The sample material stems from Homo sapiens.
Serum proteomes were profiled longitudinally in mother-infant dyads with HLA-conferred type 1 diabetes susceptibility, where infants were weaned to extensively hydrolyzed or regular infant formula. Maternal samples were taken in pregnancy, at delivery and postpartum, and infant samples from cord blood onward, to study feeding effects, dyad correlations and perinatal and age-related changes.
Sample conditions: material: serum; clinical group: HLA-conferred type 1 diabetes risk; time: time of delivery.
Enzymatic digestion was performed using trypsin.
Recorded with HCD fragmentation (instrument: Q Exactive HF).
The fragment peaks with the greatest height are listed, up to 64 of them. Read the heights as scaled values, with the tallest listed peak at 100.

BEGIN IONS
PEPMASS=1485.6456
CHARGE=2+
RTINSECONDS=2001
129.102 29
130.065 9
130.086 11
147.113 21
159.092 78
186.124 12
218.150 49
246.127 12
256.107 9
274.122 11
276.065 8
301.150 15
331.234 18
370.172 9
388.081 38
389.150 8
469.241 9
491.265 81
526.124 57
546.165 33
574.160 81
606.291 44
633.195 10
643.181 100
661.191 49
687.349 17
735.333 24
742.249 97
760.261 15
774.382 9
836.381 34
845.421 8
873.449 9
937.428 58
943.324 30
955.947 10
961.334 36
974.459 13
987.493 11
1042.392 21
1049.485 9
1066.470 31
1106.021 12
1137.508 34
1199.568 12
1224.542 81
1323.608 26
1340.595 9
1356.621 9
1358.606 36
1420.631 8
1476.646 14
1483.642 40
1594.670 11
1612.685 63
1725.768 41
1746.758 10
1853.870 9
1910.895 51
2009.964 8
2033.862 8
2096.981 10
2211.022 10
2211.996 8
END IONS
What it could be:
1. C[Pyro-carbamidomethyl]DEWSVNSVGKIEC[Carbamidomethyl]VSAETTEDC[Carbamidomethyl]IAK: 70%
Identified fragments: y1-H2O+ at 129.102 | y1-NH3+ at 130.086 | y1+ at 147.113 | Imm-W at 159.092 | internal-GK at 186.124 | y2+ at 218.150 | internal-C[Carbamidomethyl]I-CO at 246.127 | internal-C[Carbamidomethyl]I at 274.122 | internal-DC[Carbamidomethyl] at 276.065 | internal-SVN at 301.150 | y3+ at 331.234 | b3+ at 388.081 | internal-EC[Carbamidomethyl]V at 389.150 | y4+ at 491.265 | a4+ at 546.165 | b4+ at 574.160 | y5+ at 606.291 | a5+ at 633.195 | b5-H2O+ at 643.181 | b5+ at 661.191 | y6+ at 735.333 | b6-H2O+ at 742.249 | b6+ at 760.261 | y7+ at 836.381 | y8+ at 937.428 | b8-H2O+ at 943.324 | y17++ at 955.947 | b8+ at 961.334 | b9-H2O+ at 1042.392 | y9+ at 1066.470 | y20++ at 1106.021 | y10+ at 1137.508 | y11+ at 1224.542 | y12+ at 1323.608 | b12-H2O+ at 1340.595 | y24++ at 1356.621 | b12+ at 1358.606 | parent-H2O++ at 1476.646 | y13+ at 1483.642 | y14-H2O+ at 1594.670 | y14+ at 1612.685 | y15+ at 1725.768 | b15+ at 1746.758 | y16+ at 1853.870 | y17+ at 1910.895 | y18+ at 2009.964 | b18+ at 2033.862 | y19+ at 2096.981 | y20+ at 2211.022